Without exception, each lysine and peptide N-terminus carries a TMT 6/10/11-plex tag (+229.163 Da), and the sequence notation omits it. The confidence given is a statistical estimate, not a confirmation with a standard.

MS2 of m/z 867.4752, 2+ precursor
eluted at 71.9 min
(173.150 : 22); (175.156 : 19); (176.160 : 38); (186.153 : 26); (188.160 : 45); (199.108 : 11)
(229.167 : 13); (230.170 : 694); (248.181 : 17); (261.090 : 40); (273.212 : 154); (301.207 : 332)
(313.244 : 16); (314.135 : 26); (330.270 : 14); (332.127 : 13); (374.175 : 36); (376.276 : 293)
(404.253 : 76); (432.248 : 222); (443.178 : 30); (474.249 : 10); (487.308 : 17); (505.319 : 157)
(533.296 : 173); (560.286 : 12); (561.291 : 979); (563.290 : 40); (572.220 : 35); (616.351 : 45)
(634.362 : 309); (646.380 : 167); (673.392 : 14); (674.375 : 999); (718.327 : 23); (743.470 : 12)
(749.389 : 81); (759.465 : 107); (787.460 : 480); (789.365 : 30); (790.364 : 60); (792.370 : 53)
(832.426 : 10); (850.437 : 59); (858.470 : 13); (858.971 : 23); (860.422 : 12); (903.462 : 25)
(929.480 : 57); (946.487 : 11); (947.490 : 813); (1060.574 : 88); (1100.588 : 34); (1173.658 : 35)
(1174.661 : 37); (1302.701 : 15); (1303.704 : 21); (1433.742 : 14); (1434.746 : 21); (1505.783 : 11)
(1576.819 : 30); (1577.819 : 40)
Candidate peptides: {"AMELIPTDEEK": "confident, 99%"}
Modifications: only the fixed ones
Chemical formula: C70[13C]8H130N14[15N]2O25S
Calculated monoisotopic mass: 1732.9323 Da
Intensity explained: 92%
Bonds covered: 10 of 10
Species: Drosophila melanogaster
Observed mass: 1732.936 Da
Labelled peaks:
int. PT: 199.108
cleaved tag: 230.170
int. ME: 261.090
a1: 273.212
b1: 301.207
int. PTD: 314.135
int. MEL: 374.175
y1: 376.276
a2: 404.253
b2: 432.248
int. PTDE: 443.178
y6^2+: 474.249
y2-18: 487.308
y2: 505.319
a3: 533.296
b3: 561.291
int. PTDEE: 572.220
y3-18: 616.351
y3: 634.362
a4: 646.380
b4: 674.375
y4: 749.389
a5: 759.465
b5: 787.460
y5-18: 832.426
y5: 850.437
p-18^2+: 858.470
p-18^2+ iso1: 858.971
y6-18: 929.480
y6: 947.490
y7: 1060.574
b8: 1100.588
y8: 1173.658
y8 iso1: 1174.661
y9: 1302.701
y9 iso1: 1303.704
y10: 1433.742
y10 iso1: 1434.746

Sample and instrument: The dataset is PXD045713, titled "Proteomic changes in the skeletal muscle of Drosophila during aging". The sample is from Drosophila melanogaster. Sample details: run type: fraction series; strain: w1118; material: thorax (skeletal muscle), male; mixed conditions: age 1 week and 8 weeks; fraction: 11. Protein digestion was performed with trypsin. Note that the data were acquired on Orbitrap Fusion with HCD fragmentation.